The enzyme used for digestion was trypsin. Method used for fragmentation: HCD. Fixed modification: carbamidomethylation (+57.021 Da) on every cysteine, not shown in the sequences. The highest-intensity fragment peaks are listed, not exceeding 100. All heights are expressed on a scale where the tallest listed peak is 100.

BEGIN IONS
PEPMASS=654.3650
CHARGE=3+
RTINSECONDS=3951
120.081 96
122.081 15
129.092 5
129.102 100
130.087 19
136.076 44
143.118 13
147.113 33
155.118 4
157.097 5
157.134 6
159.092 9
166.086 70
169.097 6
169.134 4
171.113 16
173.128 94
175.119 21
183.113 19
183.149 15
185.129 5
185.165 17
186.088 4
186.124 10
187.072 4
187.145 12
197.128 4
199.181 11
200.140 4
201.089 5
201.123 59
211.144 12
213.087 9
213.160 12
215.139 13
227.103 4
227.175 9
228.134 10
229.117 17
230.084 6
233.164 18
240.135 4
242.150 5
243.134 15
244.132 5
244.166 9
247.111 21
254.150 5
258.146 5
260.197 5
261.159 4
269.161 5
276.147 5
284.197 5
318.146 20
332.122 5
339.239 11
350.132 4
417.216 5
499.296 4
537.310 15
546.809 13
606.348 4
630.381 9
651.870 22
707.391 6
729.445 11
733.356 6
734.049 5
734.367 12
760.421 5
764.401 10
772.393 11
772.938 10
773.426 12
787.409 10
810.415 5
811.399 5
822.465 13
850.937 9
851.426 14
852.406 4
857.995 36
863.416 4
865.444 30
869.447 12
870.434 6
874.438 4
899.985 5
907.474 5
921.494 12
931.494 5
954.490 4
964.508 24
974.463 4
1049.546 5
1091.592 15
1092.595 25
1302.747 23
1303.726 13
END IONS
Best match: VM[Oxidation]AVLEPLKVTIQNFDK - near certain
Elemental formula: C89H149N21O26S | Mass error: +1.4 ppm | Matched intensity: 39% | Bonds covered: 10 of 16 | Order not fixed by the main ion series: L5-E6, P7-L8, I12-D16
Fragment annotation:
129.102	y1-H2O
120.081	Imm-F
857.995	y15^2
147.113	y1
865.444	y7
1092.595	y9
964.508	y8
1302.747	y11
651.870	y11^2
247.111	b2
318.146	b3
130.087	y1-NH3
183.113	b2-CH4SO
822.465	y14^2
546.809	y9^2
339.239	PLK internal
764.401	y6
772.938	y13^2
707.391	y12-H2O^2
254.150	b3-CH4SO
931.494	y16^2
244.132	y2-H2O
417.216	b4
284.197	AVL internal
499.296	b9^2